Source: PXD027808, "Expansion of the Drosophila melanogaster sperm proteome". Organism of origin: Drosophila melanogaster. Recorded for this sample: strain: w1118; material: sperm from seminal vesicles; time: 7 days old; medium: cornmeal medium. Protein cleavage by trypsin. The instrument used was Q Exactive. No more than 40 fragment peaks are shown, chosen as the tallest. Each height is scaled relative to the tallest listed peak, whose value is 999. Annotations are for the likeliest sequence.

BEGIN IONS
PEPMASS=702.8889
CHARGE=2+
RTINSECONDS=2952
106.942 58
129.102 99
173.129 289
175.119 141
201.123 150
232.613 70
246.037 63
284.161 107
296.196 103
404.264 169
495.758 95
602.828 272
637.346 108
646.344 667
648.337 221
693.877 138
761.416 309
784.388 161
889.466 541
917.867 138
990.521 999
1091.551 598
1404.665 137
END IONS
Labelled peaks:
173.129	a2+
175.119	y1+
201.123	b2+
296.196	b3-H2O+
404.264	y3+
495.758	y8++
602.828	y10++
637.346	y11-H2O++
646.344	y11++
648.337	y5+
693.877	precursor-H2O++
761.416	y6+
889.466	y7+
990.521	y8+
1091.551	y9+
Sequence: ISLTTQLEDTKR
Probability: 0.99
PTMs: none
Formula: C59H105N17O22
Calculated mass: 1403.7620 Da
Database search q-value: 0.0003
Measured neutral mass: 1403.763 Da